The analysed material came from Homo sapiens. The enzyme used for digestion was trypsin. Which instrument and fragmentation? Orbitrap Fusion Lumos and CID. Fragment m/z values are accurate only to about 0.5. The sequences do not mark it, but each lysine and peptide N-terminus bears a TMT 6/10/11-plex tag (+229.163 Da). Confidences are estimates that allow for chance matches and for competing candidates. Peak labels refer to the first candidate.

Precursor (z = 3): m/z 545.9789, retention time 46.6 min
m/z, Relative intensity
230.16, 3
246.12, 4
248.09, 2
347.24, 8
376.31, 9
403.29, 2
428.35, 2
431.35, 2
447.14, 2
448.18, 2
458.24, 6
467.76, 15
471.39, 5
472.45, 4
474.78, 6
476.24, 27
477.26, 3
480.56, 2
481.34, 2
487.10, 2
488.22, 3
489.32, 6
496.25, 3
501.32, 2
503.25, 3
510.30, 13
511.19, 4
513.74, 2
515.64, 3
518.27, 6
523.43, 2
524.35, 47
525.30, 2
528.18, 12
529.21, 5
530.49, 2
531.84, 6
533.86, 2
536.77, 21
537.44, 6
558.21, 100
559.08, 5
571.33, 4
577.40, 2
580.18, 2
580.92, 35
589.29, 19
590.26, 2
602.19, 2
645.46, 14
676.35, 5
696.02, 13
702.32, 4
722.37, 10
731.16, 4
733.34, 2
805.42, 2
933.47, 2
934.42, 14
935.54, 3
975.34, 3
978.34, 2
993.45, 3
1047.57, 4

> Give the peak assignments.
246.12  y2
347.24  y3
589.29  y5
702.32  y6
577.40  b3
676.35  b4
805.42  b5
934.42  b6
467.76  b6 2+
1047.57  b7
524.35  b7 2+
645.46  b9 2+
696.02  b10 2+
722.37  b11-H2O 2+
476.24  y4 or b2
580.92  y10 2+ or b8 2+
590.26  y5 13C
935.54  b6 13C

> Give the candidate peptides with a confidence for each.
FVTVEELLETAR (very strong, 99%)

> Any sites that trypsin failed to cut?
No site was missed.